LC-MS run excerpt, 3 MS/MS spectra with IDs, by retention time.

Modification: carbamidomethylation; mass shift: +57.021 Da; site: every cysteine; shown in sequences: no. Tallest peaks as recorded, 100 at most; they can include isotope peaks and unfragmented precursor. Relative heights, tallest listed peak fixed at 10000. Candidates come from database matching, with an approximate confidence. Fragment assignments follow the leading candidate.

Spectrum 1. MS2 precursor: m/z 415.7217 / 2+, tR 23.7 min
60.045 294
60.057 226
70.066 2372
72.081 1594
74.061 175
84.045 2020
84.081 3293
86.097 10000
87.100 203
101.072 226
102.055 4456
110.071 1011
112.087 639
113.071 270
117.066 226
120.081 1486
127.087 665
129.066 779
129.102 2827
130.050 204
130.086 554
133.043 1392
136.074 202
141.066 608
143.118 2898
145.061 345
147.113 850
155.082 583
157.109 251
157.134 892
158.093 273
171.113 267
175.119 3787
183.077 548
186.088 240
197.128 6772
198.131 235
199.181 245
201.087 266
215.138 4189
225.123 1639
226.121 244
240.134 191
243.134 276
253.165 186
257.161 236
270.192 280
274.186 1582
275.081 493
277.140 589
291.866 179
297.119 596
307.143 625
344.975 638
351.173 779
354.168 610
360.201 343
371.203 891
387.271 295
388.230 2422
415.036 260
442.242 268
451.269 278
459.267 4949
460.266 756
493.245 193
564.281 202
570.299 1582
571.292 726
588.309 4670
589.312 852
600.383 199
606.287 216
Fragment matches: 72.081 (imm(V)), 84.045 (imm(E-H2O)), 86.097 (imm(L/I)), 87.100 (imm(L/I) 13C), 102.055 (a1), 112.087 (imm(R-NH3)), 157.109 (y1-H2O), 158.093 (y1-NH3), 175.119 (y1), 183.077 (internal EA-H2O), 186.088 (internal AN), 201.087 (internal EA), 215.138 (a2), 225.123 (b2-H2O), 243.134 (b2), 257.161 (y2-NH3), 274.186 (y2), 354.168 (b3-H2O), 371.203 (y3-NH3), 388.230 (y3), 442.242 (y4-NH3), 459.267 (y4), 460.266 (y4 13C), 570.299 (y5-H2O), 588.309 (y5), 589.312 (y5 13C)
Peptide matches:
  ELEANVR: almost certain, 99%
Modifications: none | Explained intensity: 57% | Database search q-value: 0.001 | Species: Dreissena polymorpha | Residues whose order the peaks leave open: E1-L2

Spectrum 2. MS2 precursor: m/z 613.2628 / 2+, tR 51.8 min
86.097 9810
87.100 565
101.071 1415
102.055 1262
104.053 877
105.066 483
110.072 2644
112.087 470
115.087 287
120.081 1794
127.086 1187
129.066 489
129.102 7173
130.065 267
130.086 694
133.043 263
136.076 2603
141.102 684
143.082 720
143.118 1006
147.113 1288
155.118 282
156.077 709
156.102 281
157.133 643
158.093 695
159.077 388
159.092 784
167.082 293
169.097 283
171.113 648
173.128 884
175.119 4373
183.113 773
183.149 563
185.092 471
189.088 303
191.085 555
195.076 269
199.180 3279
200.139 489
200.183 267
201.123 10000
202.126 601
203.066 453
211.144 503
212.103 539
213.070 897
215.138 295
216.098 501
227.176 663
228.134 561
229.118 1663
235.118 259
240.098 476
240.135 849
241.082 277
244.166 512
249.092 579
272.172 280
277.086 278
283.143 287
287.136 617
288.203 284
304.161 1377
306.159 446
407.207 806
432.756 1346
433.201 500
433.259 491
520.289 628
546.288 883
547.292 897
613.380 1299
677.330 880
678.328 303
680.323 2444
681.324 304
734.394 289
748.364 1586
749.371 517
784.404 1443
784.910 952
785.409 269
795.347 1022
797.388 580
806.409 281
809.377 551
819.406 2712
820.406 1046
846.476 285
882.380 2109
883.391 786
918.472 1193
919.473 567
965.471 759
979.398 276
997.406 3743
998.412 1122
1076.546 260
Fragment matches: 86.097 (imm(L/I)), 87.100 (imm(L/I) 13C), 104.053 (imm(M)), 112.087 (imm(R-NH3)), 133.043 (imm(C(cam))), 158.093 (y1-NH3), 175.119 (y1), 201.123 (a2), 202.126 (a2 13C), 229.118 (b2), 306.159 (y2), 407.207 (y3), 520.289 (y4), 680.323 (y5), 681.324 (y5 13C), 795.347 (y6), 882.380 (y7), 883.391 (y7 13C), 979.398 (y8-H2O), 997.406 (y8), 998.412 (y8 13C)
Peptide matches:
  DLDSDCLTMR: almost certain, 99%
Modifications: only the fixed ones | Explained intensity: 39% | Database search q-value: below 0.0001 | Species: Dreissena polymorpha | Residues whose order the peaks leave open: D1-L2
Looks chimeric with: M(+15.99)EEQEEKVAAMLEER [z=3] - 277.086 (b2), 304.161 (y2), 433.201 (y3), 546.288 (y4), 677.330 (y5), 748.364 (y6), 819.406 (y7), 918.472 (y8)

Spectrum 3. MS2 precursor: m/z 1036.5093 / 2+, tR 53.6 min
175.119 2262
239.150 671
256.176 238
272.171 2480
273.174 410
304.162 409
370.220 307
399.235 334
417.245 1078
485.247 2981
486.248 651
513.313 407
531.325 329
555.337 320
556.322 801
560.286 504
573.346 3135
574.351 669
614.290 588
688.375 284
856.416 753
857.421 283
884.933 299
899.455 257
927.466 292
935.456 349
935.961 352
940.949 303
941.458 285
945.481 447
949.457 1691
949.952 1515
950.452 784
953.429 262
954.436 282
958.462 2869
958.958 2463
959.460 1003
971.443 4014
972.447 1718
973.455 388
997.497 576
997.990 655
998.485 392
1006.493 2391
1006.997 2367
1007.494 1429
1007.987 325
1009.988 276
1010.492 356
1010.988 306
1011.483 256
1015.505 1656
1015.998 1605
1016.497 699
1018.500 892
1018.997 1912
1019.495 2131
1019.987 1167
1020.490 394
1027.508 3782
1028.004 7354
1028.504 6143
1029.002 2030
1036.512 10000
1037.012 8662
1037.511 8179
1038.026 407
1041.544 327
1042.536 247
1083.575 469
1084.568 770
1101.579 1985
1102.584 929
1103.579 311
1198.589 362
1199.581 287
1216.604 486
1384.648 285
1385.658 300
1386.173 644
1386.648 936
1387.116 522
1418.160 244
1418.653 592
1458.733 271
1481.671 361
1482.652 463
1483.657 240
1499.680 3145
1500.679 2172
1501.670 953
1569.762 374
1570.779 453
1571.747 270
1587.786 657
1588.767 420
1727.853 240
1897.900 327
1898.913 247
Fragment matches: 175.119 (y1), 239.150 (b2-NH3), 256.176 (b2), 304.162 (y2), 370.220 (b3), 399.235 (internal IRE), 485.247 (b4), 486.248 (b4 13C), 555.337 (y4-H2O), 556.322 (y4-NH3), 573.346 (y4), 574.351 (y4 13C), 614.290 (b5), 688.375 (y5), 856.416 (b7), 857.421 (b7 13C), 884.933 (b14^2), 940.949 (b15-NH3^2), 941.458 (b15-NH3^2 13C), 949.457 (b15^2), 949.952 (b15^2 13C), 950.452 (b15^2 13C2), 953.429 (b8-H2O), 954.436 (b8-H2O 13C), 971.443 (b8), 972.447 (b8 13C), 973.455 (b8 13C2), 1027.508 (precursor-H2O^2), 1028.004 (precursor-NH3^2), 1028.504 (precursor-NH3^2 13C), 1029.002 (precursor-NH3^2 13C2), 1036.512 (precursor^2), 1037.012 (precursor^2 13C), 1037.511 (precursor^2 13C2), 1083.575 (y8-H2O), 1101.579 (y8), 1102.584 (y8 13C), 1103.579 (y8 13C2), 1198.589 (y9-H2O), 1216.604 (y9), 1384.648 (b11), 1385.658 (b11 13C), 1458.733 (y11), 1481.671 (b12-H2O), 1482.652 (b12-NH3), 1483.657 (b12-NH3 13C), 1499.680 (b12), 1500.679 (b12 13C), 1501.670 (b12 13C2), 1569.762 (y12-H2O), 1587.786 (y12), 1897.900 (b15), 1898.913 (b15 13C)
Peptide matches:
  VRNDELEDYLHDIRER: almost certain, 99%
Modifications: none | Explained intensity: 69% | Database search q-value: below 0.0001 | Species: Dreissena polymorpha | Residues whose order the peaks leave open: V1-R2, L6-E7, Y9-H11, I13-R14

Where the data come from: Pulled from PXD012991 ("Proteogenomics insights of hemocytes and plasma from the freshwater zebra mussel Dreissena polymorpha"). This one is from Dreissena polymorpha. Proteogenomic study of zebra mussel hemolymph combining RNA-seq-derived protein databases with shotgun proteomics to discover immune proteins in hemocytes and plasma. Four hemolymph-derived protein samples were analysed. Enzyme used for proteolysis: trypsin. Instrument used: Q Exactive.